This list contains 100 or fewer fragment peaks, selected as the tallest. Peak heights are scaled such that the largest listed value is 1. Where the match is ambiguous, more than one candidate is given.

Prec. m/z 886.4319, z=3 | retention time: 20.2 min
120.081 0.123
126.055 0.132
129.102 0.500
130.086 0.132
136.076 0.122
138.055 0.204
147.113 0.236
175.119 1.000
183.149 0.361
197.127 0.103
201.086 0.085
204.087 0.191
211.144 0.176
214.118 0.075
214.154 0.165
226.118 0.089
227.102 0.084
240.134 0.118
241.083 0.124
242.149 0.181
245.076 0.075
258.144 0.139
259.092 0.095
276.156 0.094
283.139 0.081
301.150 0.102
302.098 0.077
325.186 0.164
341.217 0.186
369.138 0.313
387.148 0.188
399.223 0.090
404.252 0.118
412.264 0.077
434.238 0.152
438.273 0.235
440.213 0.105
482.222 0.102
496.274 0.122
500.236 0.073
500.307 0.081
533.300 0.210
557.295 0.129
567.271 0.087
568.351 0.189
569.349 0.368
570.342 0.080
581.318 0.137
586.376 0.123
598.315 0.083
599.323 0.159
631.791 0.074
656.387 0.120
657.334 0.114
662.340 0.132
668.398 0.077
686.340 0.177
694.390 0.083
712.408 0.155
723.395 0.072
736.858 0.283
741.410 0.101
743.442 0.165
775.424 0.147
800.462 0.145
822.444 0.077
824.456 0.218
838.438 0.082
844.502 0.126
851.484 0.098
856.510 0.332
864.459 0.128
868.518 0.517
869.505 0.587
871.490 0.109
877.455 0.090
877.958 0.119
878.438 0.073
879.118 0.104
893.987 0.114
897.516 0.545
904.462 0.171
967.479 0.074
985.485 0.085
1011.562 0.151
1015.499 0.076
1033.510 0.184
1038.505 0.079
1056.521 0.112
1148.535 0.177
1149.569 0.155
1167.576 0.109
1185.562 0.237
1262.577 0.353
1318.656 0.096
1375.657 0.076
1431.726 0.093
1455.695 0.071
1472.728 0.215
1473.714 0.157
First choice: EEQLKIDEAEPLNDEELEEKEK (confidence 99%)
Monoisotopic mass: 2656.2603 Da; Precursor error: +5.1 ppm; Share of listed intensity explained: 33%; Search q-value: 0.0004; Taxon: Mus musculus
Peak assignments: {"y1-H2O": 129.10, "y10": 1262.58, "b3-H2O": 369.14, "y12 2+": 736.86, "b10": 1185.56, "y1": 147.11, "y12": 1472.73, "y4": 533.30, "b3": 387.15, "y8": 1033.51, "y9": 1148.54, "y7": 904.46, "int PLN": 325.19, "y6": 775.42, "y2-H2O": 258.14, "y1-NH3": 130.09, "y5": 662.34, "b2-H2O": 241.08, "y3": 404.25, "b9": 1056.52, "int PLND": 440.21, "b4-H2O": 482.22, "b6": 741.41, "b2": 259.09, "y2": 276.16, "b8": 985.49, "b7-H2O": 838.44, "b9-H2O": 1038.51, "y11": 1375.66, "y8-H2O": 1015.50, "y10 2+": 631.79, "b8-H2O": 967.48, "b4": 500.24, "b6-H2O": 723.40, "y12-NH3": 1455.70}

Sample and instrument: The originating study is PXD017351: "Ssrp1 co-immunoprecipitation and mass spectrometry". This one is from Mus musculus. Recorded for this sample: strain: E14 embryonic stem cells; material: cells; treatment: bait: 3HA-Ssrp1; extract: anti-HA immunoprecipitation. Protease used: trypsin. The instrument was Q Exactive, and the fragmentation method was HCD.